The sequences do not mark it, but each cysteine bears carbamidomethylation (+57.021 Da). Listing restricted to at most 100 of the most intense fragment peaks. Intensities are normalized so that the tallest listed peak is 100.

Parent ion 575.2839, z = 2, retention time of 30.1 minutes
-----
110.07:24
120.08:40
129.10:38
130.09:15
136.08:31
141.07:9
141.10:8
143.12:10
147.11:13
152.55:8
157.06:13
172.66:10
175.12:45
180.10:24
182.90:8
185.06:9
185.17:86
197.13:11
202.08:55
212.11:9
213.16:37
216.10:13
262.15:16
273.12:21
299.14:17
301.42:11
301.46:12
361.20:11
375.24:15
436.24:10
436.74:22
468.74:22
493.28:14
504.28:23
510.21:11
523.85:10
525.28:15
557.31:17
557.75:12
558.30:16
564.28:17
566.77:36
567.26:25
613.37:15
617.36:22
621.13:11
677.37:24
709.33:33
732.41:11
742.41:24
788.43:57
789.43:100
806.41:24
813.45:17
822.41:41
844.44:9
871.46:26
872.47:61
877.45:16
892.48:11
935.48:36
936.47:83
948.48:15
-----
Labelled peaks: {"175.12": "y_1+ +R", "564.28": "y_4+ +EM[+15.9949]L", "677.37": "y_5+ +L", "806.41": "y_6+ +E", "877.45": "y_7+ +A", "948.48": "y_8+ +A", "202.08": "b_2+ +SN", "273.12": "b_3+ +A", "613.37": "y_5-CH4SO+", "742.41": "y_6-CH4SO+", "813.45": "y_7-CH4SO+", "185.06": "b_2-NH3+", "566.77": "precursor-NH3++"}
Best candidate: SNAAELEM[+15.9949]LR (0.99)
Mods: oxidation on M8
Error: +3.2 ppm
Bond coverage: 6 of 9
Protein match: Alkylglycerol monooxygenase (agmo, Q6NYE4)
Location: 386-395
Organism: Danio rerio
Observed mass: 1148.553 Da
Order taken from the database: S1-N2, E7-L9
Likely co-fragmented peptide: VLM[+15.9949]GNIEISR/2 at m/z 574.31, with b_2+ 213.16, y_2+ 262.15, y_3+ 375.24, y_4+ 504.28, y_5+ 617.36, y_7+ 788.43

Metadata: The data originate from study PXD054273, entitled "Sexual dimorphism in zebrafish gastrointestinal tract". The sample analysed here came from Danio rerio. The protease here was trypsin. The measurements used Q Exactive HF as the mass spectrometer and HCD for fragmentation.